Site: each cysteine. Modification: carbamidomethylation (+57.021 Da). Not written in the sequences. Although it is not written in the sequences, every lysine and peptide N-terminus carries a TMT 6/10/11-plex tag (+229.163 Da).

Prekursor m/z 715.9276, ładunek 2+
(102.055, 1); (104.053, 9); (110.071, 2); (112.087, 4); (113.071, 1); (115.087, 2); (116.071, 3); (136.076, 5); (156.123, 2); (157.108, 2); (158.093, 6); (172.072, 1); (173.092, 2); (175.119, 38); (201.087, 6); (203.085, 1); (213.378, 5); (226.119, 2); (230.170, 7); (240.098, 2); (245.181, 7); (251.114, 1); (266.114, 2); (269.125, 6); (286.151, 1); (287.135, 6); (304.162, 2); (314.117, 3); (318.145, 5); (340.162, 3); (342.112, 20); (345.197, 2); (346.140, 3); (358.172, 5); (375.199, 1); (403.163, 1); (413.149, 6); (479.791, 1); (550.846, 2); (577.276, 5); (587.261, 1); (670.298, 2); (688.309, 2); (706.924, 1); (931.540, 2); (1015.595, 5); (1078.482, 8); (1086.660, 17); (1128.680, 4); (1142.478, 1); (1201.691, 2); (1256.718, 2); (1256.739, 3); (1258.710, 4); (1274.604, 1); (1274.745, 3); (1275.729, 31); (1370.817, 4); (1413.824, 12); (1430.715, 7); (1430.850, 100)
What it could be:
- DKGQAGLQR (0.98)
PTMs: only the fixed ones
Error: -0.0 ppm
Matched intensity: 48%
Backbone bonds with an ion: 5 of 8
Neutral mass: 1429.841 Da
Stretches of unproven order: K2-A5
Explained peaks: 1430.85 prec+ | 175.12 y_1+ | 1086.66 y_8+ | 230.17 tag ion | 158.09 y_1-NH3+ | 1015.60 b_6+ | 1128.68 b_7+ | 112.09 Imm-R-NH3 | 1256.74 b_8+ | 345.20 b_1+ | 157.11 y_1-H2O+ | 286.15 y_2-NH3+ | 706.92 prec-H2O++ | 479.79 b_5++

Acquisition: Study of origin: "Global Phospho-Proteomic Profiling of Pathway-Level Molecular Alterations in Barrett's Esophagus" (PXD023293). The biological source of the sample is Homo sapiens. The sample: material: esophageal biopsy; multiplexed: Barrett's esophagus, paired adjacent normal and non-Barrett's control biopsies. Proteolysis was carried out with trypsin. What were the spectra measured on? Q Exactive HF-X. Processing: isotope clusters collapsed and converted to charge 1; other peaks left as measured.